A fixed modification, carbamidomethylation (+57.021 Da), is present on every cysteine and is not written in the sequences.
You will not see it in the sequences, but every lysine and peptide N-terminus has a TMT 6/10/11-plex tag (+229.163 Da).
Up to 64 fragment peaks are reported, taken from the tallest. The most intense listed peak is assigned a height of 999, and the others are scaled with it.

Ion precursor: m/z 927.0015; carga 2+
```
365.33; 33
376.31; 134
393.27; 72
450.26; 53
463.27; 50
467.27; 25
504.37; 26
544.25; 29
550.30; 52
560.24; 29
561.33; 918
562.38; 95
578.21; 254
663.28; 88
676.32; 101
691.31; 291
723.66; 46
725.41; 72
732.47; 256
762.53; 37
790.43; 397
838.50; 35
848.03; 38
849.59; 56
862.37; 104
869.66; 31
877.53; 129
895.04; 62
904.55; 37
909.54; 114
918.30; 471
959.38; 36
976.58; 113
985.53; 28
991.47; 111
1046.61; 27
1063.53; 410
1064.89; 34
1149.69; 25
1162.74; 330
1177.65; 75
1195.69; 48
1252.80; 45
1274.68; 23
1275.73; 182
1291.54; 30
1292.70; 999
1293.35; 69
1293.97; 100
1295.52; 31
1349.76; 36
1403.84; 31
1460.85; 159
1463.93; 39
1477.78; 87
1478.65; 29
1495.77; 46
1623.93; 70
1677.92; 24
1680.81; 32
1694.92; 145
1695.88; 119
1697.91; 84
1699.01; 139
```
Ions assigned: 376.31 is y1; 504.37 is y2; 561.33 is y3; 676.32 is y4; 862.37 is y5; 976.58 is y6; 1063.53 is y7; 1162.74 is y8; 1275.73 is y9; 1403.84 is y10; 1460.85 is y11; 393.27 is b1; 450.26 is b2; 578.21 is b3; 691.31 is b4; 790.43 is b5; 877.53 is b6; 991.47 is b7; 1177.65 is b8; 1292.70 is b9; 1349.76 is b10; 1477.78 is b11; 544.25 is y3-NH3; 959.38 is y6-NH3; 1046.61 is y7-NH3; 560.24 is b3-H2O; 1274.68 is b9-H2O; 365.33 is a1; 550.30 is a3; 663.28 is a4; 762.53 is a5; 849.59 is a6; 1149.69 is a8; 918.30 is prec-H2O++; 562.38 is y3 isotope; 1478.65 is b11 isotope
Candidate sequences:
1) YGQIVSNWDGQK	near certain
Elemental formula: C78[13C]8H131N19[15N]2O24
Precursor error: -0.0 ppm
From protein: DOMON domain-containing protein (PAPYR_83, A0ABQ8UWN4)
Protein's organism: Paratrimastix pyriformis
Precursor neutral mass: 1851.988 Da
Residues whose order the peaks leave open: none

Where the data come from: Species of origin: Paratrimastix pyriformis. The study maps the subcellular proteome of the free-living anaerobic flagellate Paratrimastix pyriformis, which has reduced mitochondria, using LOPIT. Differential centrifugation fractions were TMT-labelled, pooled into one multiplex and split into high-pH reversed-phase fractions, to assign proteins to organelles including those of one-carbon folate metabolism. Experimental condition: material: cells; tmt channels: differential centrifugation subcellular fractions (LOPIT). Peptides were generated by digestion with trypsin. The peptide ions were fragmented by CID; the mass spectrometer was Orbitrap Fusion. MS2 resolution: low (0.5 m/z tolerance).